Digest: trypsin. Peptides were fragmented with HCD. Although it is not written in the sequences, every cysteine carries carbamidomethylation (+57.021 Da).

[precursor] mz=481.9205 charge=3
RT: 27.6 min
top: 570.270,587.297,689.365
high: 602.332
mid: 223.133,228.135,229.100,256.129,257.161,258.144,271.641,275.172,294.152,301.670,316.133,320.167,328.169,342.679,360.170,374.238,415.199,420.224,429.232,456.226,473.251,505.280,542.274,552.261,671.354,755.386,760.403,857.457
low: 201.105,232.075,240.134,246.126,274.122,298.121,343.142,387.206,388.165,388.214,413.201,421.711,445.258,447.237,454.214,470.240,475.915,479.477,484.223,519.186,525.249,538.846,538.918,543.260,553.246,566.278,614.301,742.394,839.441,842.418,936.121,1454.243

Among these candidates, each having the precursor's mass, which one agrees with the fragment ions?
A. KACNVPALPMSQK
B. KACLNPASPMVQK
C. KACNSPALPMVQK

Chosen: B (KACLNPASPMVQK). Ion matches (b and y): 2 for A, 18 for B and 9 for C.

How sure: 99%
Annotated peaks: 587.297: b5; 689.365: y6; 570.270: b5-NH3; 602.332: y5; 301.670: y5²⁺; 294.152: b5²⁺; 258.144: y2-NH3; 374.238: y3; 360.170: b3; 275.172: y2; 473.251: b4; 342.679: b6²⁺; 505.280: y4; 857.457: y8; 755.386: b7; 429.232: y8²⁺; 671.354: y6-H2O; 256.129: int(PAS); 316.133: int(SPM); 229.100: int(PM); 415.199: int(SPMV); 456.226: b4-NH3; 257.161: y2-H2O; 760.403: y7; 328.169: int(PMV); 228.135: int(LN); 420.224: y8-H2O²⁺; 470.240: b9²⁺; 839.441: y8-H2O; 445.258: a4; 274.122: int(CL); 842.418: b8; 201.105: int(PM-CO); 298.121: int(SPM-H2O); 742.394: y7-H2O; 475.915: p-H2O³⁺; 232.075: int(AC); 421.711: b8²⁺; 388.165: int(CLN); 413.201: b8-NH3²⁺; 343.142: b3-NH3; 614.301: y11-NH3²⁺; 246.126: int(CL-CO); 484.223: int(PASPM)